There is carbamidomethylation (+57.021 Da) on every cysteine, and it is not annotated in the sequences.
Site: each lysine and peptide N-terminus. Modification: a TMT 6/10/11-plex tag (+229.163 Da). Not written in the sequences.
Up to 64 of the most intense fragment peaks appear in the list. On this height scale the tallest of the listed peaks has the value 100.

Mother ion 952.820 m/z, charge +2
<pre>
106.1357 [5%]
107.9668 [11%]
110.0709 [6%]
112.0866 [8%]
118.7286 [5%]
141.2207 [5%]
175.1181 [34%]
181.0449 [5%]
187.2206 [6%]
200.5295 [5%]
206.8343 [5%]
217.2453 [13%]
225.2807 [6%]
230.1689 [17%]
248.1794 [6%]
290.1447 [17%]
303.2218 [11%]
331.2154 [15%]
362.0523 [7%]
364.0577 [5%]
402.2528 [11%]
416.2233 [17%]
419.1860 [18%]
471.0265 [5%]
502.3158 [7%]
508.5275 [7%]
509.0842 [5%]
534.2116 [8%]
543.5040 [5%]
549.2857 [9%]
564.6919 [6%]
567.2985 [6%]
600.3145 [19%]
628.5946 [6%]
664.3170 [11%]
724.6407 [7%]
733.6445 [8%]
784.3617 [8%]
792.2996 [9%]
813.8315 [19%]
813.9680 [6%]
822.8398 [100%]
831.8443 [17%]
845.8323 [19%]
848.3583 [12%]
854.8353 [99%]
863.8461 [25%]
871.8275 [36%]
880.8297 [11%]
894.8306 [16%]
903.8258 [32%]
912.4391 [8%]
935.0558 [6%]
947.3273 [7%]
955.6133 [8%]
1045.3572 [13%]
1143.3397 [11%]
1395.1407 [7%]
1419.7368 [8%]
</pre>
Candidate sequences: unidentified
Measured neutral mass: 1903.625 Da

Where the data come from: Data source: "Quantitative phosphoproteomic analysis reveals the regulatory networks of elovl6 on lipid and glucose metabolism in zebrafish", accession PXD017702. Source species: Danio rerio. Experimental condition: material: liver; extract: IMAC phosphopeptide enrichment; tmt mix: wild type and elovl6 knockout livers. Enzymatic digestion was performed using trypsin. MS/MS on Q Exactive Plus, fragmentation by HCD.